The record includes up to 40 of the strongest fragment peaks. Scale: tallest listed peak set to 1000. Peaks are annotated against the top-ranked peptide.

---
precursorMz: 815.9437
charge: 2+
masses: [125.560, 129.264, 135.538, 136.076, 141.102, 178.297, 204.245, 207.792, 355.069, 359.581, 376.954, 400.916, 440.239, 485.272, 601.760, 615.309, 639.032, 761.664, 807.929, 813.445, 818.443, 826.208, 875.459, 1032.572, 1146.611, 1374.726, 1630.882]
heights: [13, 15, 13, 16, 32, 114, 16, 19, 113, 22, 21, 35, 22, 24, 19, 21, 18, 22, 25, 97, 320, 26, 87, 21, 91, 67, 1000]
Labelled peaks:
- parent, 1630.882
- y(8), 818.443
- b(7), 813.445
- y(11), 1146.611
- y(13), 1374.726
- b(4), 485.272
- b(11)^2+, 615.309
- y(10), 1032.572
First choice: K(cam)AEVNTIPGFDGVVK (very low, 20%) / (cam)-KAEVNTIPGFDGVVK (very low, 15%) / anything else (moderate, 65%)
Neutral mass: 1629.873 Da

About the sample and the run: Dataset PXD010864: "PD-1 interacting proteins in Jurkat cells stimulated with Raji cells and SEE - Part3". The origin of the sample is Homo sapiens. Sample details: strain: Jurkat T cells with Raji B cells; material: cell lysate; extract: Strep-Tactin affinity purification of PD-1 complexes. The digest was prepared with trypsin. The mass spectrometer was Orbitrap Fusion Lumos. Fragment m/z values are singly charged equivalents where a charge could be assigned, and as recorded otherwise.